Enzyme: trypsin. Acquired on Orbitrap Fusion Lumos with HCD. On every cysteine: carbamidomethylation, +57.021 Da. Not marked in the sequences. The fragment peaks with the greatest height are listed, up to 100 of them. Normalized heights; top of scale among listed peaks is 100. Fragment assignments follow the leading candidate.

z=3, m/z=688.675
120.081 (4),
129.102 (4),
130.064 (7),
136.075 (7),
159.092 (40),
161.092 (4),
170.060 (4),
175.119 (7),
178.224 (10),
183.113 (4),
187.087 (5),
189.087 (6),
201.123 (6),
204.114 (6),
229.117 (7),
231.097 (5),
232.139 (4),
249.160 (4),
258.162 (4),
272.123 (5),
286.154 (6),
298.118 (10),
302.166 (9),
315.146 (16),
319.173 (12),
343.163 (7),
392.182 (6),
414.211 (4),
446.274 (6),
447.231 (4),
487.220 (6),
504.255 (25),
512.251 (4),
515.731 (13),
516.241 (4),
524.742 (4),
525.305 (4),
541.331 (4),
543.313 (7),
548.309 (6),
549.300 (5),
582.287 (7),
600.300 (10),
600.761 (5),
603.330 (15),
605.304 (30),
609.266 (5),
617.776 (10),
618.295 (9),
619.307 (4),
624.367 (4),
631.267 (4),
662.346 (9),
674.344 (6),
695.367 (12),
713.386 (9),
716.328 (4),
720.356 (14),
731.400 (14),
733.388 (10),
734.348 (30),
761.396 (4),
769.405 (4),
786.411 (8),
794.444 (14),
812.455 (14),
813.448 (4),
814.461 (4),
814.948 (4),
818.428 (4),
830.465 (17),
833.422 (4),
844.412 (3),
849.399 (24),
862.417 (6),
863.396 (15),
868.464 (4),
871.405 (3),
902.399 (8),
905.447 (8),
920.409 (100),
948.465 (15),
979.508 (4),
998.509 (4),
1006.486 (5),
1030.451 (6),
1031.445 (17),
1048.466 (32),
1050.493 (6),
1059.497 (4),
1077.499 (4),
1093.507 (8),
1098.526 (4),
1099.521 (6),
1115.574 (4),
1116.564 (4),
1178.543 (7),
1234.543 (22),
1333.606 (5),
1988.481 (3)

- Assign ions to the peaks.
  y1 +R 175.119, y2 +G 232.139, y3 +S 319.173, y4 +Q 447.231, y5 +G 504.255, y6 +T 605.304, y7 +E 734.348, y8 +E 863.396, y9 +G 920.409, y10 +Q 1048.466, y10++ 524.742, y11 +W 1234.543, y11++ 617.776, y12 +V 1333.606, b2 +TS 189.087, b8 731.400, b9 +V 830.465, y7-H2O 716.328, y9-H2O 902.399, y10-H2O 1030.451, y10-NH3 1031.445, y10-H2O++ 515.731, y11-NH3++ 609.266, b3-H2O 272.123, b4-H2O 343.163, b6-H2O 487.220, b7-H2O 600.300, b8-H2O 713.386, b9-H2O 812.455, a2 161.092, int(ET) 231.097, int(VW-CO) 258.162, int(VW) 286.154, int(WQ) 315.146, imm W 159.092

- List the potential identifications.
  TSTASGLLVWQGEETGQSGR
Confidence in the match: high, 99%

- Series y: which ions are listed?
  y1, y2, y3, y4, y5, y6, y7, y8, y9, y10, y11 and y12.